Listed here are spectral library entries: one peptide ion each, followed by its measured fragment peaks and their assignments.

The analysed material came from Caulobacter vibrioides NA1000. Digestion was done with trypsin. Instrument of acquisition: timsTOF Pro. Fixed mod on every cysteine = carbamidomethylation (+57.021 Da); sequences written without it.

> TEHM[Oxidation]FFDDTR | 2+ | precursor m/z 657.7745
276.165  16% <y2>
286.107  2%
303.163  2%
324.128  2%
332.130  2%
368.157  5% <b3>
382.203  2%
391.186  4% <y3>
392.168  2% <y6-NH3^2>
395.218  2%
429.293  3%
438.717  2%
442.138  2%
445.683  2%
486.724  2%
498.250  2%
513.201  2%
513.719  2%
517.263  2%
523.151  3%
537.730  5%
542.727  12% <y8^2>
554.273  3%
562.257  8%
563.740  2%
570.266  3%
571.310  3%
596.760  2%
598.248  2% <y9-H2O^2>
612.263  2%
625.769  11% <precursor-CH4SO^2>
631.757  3%
643.245  2%
648.359  6%
648.766  3% <precursor-H2O^2>
649.244  5%
649.802  2%
653.291  7% <y5>
662.265  2% <b5>
676.351  3%
725.318  2%
747.432  10%
786.414  2%
800.352  16% <y6>
810.327  2%
840.349  4%
883.388  9% <y7-CH4SO>
911.390  5%
917.491  2%
947.393  10% <y7>
975.357  2%
975.398  2%
990.561  5%
1020.453  20% <y8-CH4SO>
1039.377  4% <b8>
1074.440  2%
1085.452  18%
1089.619  2%
1219.672  2%
1251.554  14%
1297.528  5%
1314.545  100% <precursor>
1315.619  13%
1317.739  57%
Chance of being right: 99%

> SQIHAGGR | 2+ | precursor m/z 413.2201
209.101  2% <internal HA>
215.111  2% <y2-NH3>
216.091  7%
216.097  7% <b2>
219.527  2%
223.155  3% <internal IH-CO>
224.140  2%
240.129  4%
249.624  3%
251.149  7% <internal IH>
283.151  2%
284.159  2%
289.148  7%
289.160  17% <y3>
294.108  3%
296.134  2%
296.799  2%
304.059  2%
305.676  4% <y6^2>
311.171  3% <b3-H2O>
316.175  2%
318.106  3%
326.148  4%
334.185  2%
340.169  2%
341.154  2%
343.171  6% <y4-NH3>
343.190  3%
344.170  4%
344.179  2%
346.224  2%
352.686  3%
358.179  2%
359.823  2%
360.197  62% <y4>
371.187  2%
375.688  2%
377.178  2%
378.856  3%
379.210  9% <internal QIH>
387.193  2%
409.955  2%
437.224  4%
438.249  4%
440.245  2%
453.247  3%
462.224  2%
463.199  2%
464.222  2%
467.260  3%
479.246  3%
480.228  5% <y5-NH3>
481.237  4%
497.256  100% <y5>
509.286  4%
537.276  4% <b5>
595.321  3%
610.341  42% <y6>
621.333  4%
623.316  2%
643.300  2%
651.317  2% <b7>
721.368  13% <y7-NH3>
749.370  6%
Chance of being right: 99%

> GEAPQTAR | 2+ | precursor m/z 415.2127
226.121  7%
243.146  2%
244.135  3%
270.104  3%
275.170  4%
278.147  3% <y5-NH3^2>
286.136  1%
305.179  3%
305.660  4%
308.135  3%
311.664  6%
323.207  2%
330.179  4% <y3-NH3>
335.666  3%
338.183  3%
341.195  3%
347.199  19%
347.208  9% <y3>
359.176  3%
366.193  3%
379.996  2%
382.178  3%
383.247  2%
384.677  2%
388.154  2%
398.198  3%
407.213  3%
411.162  2%
432.149  2%
441.208  2%
441.252  2%
451.253  2%
454.275  2%
458.236  17% <y4-NH3>
459.255  6%
475.263  30% <y4>
476.249  1%
484.237  2%
518.297  2%
524.292  2%
525.312  7%
527.262  3%
528.287  2%
537.271  2%
538.259  4%
538.288  4%
554.289  9%
559.316  2%
571.320  4%
572.276  2%
572.314  100% <y5>
580.331  2%
585.335  3%
612.349  2%
613.345  2%
630.347  3%
632.324  3%
643.330  2%
643.353  29% <y6>
643.378  3%
645.182  2%
685.370  2%
754.388  2% <y7-H2O>
769.366  2%
Chance of being right: 98%

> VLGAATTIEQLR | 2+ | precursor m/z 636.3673
213.159  9% <b2>
239.171  2%
239.182  2%
242.149  9% <internal QL>
270.166  3%
270.181  22% <b3>
270.192  2% <y2-H2O>
283.140  2%
285.195  2%
288.198  2%
299.170  2%
313.186  7% <internal LGAA>
313.223  8% <a4>
341.219  15% <b4>
342.210  2%
366.176  3%
369.214  3%
384.195  2%
384.261  8% <a5>
396.224  5%
400.214  2%
412.253  6% <b5>
416.260  10% <y3>
424.256  3%
495.291  4% <b6-H2O>
497.271  2%
512.281  4%
513.305  4% <b6>
515.286  2%
525.303  3%
528.276  3% <y4-NH3>
545.304  33% <y4>
586.836  13% <y11^2>
596.341  3% <b7-H2O>
658.388  37% <y5>
709.420  3% <b8-H2O>
742.411  2% <y6-NH3>
759.434  54% <y6>
761.447  3%
824.466  8%
842.461  3%
860.453  5%
860.472  4%
860.483  72% <y7>
885.474  3%
913.508  11% <y8-H2O>
931.470  3%
931.490  3%
931.520  70% <y8>
965.518  5%
984.541  5% <b10>
984.555  5%
1002.558  19% <y9>
1041.570  23% <y10-H2O>
1059.508  4%
1059.577  100% <y10>
1059.616  2%
1060.526  5%
1136.634  5%
1154.655  14% <y11-H2O>
1172.663  5% <y11>
1182.647  10%
1235.705  4%
1253.717  17%
Chance of being right: 99%